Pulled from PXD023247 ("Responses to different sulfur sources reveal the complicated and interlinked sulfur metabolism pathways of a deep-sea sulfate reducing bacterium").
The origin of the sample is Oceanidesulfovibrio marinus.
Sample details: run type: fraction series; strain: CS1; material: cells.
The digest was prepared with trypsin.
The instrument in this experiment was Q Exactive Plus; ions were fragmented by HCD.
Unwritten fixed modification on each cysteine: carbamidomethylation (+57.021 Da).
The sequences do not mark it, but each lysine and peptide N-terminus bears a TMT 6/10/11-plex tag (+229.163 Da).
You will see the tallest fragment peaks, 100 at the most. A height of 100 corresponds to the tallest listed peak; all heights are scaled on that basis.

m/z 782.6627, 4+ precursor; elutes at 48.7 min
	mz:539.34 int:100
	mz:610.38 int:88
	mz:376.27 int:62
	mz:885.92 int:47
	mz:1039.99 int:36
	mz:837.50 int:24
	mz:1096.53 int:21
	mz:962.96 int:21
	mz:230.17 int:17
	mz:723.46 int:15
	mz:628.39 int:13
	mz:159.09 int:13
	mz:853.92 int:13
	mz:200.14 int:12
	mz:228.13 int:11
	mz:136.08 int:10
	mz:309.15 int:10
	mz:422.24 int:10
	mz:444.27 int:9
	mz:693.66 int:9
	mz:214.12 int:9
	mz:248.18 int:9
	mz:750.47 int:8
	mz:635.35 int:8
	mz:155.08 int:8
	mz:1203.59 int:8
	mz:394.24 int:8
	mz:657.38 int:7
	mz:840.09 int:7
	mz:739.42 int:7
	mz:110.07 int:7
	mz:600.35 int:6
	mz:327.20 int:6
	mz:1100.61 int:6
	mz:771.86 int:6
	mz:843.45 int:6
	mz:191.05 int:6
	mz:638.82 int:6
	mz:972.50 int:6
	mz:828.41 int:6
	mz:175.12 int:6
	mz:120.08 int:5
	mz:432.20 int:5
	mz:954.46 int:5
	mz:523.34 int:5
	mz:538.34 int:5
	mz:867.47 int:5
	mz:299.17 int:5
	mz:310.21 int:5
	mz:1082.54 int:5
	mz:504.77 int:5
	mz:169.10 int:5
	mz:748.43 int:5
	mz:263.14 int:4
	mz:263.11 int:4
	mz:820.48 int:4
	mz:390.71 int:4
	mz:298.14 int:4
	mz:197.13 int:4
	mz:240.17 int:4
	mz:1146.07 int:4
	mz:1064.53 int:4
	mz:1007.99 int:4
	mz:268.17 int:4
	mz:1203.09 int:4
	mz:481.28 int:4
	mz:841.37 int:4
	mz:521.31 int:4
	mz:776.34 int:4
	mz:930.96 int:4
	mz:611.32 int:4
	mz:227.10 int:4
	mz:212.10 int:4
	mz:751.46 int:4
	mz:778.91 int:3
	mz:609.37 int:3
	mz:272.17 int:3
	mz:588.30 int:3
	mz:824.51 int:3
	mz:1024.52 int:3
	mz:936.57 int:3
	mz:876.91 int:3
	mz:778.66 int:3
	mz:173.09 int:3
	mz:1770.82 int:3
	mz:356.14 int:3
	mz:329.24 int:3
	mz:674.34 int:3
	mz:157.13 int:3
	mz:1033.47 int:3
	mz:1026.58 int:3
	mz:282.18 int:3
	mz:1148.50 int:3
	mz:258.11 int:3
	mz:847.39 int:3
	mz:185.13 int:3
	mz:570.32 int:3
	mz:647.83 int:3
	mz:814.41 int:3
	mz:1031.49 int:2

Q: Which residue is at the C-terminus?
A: It is lysine (K).

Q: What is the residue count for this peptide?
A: A total of 25 residues.

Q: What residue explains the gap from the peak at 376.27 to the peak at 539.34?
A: The gap is 163.07, which matches tyrosine (Y), residue mass 163.06.

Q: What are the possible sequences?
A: VDGVGWEQGM[Oxidation]THLDPGPGLVNLAYK - 99%

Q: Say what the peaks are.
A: 376.27 [y1], 539.34 [y2], 610.38 [y3], 723.46 [y4], 837.50 [y5], 936.57 [y6], 329.24 [b1], 444.27 [b2], 600.35 [b4], 657.38 [b5], 843.45 [b6], 972.50 [b7], 771.86 [b12++], 828.41 [b13++], 1770.82 [b14], 885.92 [b14++], 962.96 [b16++], 1039.99 [b18++], 1096.53 [b19++], 1146.07 [b20++], 1203.09 [b21++], 820.48 [y5-NH3], 1082.54 [b8-H2O], 876.91 [b14-H2O++], 155.08 [internal-PG], 157.13 [internal-LA-CO], 185.13 [internal-LA], 200.14 [internal-NL-CO], 212.10 [internal-GPG], 214.12 [internal-VN], 228.13 [internal-NL], 258.11 [internal-EQ], 268.17 [internal-PGL], 299.17 [internal-NLA], 309.15 [internal-PGPG], 327.20 [internal-LVN], 422.24 [internal-PGPGL], 481.28 [internal-PGLVN], 521.31 [internal-PGPGLV], 110.07 [Imm-H], 136.08 [Imm-Y], 159.09 [Imm-W], 230.17 [tag ion], 1203.59 [b21++ isotope]
Apparently also in the isolation window: ELGVPVSAM[Oxidation]ADWACAICPR, 3+, precursor 783.39. Ions: 175.12 [y1], 272.17 [y2], 432.20 [y3], 628.39 [b4], 824.51 [b6], 847.39 [y7], 1033.47 [y8], 1148.50 [y9]